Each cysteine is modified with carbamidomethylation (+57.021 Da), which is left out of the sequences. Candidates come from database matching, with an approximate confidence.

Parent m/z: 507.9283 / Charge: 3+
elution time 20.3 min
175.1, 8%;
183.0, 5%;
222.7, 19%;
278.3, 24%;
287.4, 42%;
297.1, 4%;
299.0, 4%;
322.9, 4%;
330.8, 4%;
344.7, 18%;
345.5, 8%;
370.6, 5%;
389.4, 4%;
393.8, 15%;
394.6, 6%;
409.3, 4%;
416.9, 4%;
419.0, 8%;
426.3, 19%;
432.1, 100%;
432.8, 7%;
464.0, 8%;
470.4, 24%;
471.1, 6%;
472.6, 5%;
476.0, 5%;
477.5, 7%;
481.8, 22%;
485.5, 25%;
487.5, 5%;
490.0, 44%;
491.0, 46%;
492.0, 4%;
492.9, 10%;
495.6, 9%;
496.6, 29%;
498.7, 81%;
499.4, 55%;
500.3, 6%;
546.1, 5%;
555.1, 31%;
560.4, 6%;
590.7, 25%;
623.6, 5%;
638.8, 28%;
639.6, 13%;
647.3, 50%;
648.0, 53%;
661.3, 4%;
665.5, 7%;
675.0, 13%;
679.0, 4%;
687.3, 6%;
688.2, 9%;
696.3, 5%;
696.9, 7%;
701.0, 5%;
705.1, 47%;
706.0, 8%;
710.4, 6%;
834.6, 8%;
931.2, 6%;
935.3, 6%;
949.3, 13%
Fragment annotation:
- y1 +R, 175.1
- y3^2 +IR, 222.7
- y4^2 +E, 287.4
- y5 +D, 688.2
- y7^2 +YE, 491.0
- y8^2 +K, 555.1
- y9^2 +A, 590.7
- y10^2 +N, 647.3
- y10^3, 432.1
- y11^2 +D, 705.1
- y11^3, 470.4
- b8, 949.3
- y7-H2O^2, 481.8
Best hit: LDNAKYEDEIRR
Match confidence: confident, 99%
PTMs: none | Formula: C64H104N20O23 | Theoretical neutral mass: 1520.7583 Da | Bond coverage: 9 of 11 | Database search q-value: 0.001 | Residues the ladder does not order: Y6-E7, I10-R11

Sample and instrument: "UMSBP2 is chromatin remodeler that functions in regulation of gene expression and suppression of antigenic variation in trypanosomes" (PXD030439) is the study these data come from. Derived from Trypanosoma brucei. The sample: material: cell lysate; treatment: affinity pull-down with TbUMSBP2 bait; extract: high-salt eluate, SDS-PAGE gel band, tryptic digest. Protein cleavage by trypsin. Instrument: LTQ Orbitrap (fragmentation by CID). Fragment masses are of low resolution, good to about 0.5 m/z.